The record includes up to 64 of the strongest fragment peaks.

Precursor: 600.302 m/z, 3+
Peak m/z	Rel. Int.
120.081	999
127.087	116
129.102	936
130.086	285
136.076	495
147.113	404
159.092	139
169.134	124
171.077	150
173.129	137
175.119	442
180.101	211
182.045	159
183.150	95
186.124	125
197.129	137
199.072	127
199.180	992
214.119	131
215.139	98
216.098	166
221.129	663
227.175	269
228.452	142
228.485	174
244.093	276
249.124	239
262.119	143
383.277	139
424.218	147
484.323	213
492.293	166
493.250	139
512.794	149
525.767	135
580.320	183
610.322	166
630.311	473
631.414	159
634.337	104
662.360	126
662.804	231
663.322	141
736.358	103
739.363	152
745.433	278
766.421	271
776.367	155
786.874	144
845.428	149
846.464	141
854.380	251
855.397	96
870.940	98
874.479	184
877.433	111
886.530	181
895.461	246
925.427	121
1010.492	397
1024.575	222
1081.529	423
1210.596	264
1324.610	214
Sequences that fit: no reliable match
Neutral mass: 1797.884 Da

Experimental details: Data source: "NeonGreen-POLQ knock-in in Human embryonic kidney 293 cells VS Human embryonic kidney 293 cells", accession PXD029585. The sample analysed here came from Homo sapiens. Proteolytic enzyme: trypsin. Precursors were fragmented using HCD; instrument: Orbitrap Exploris 480.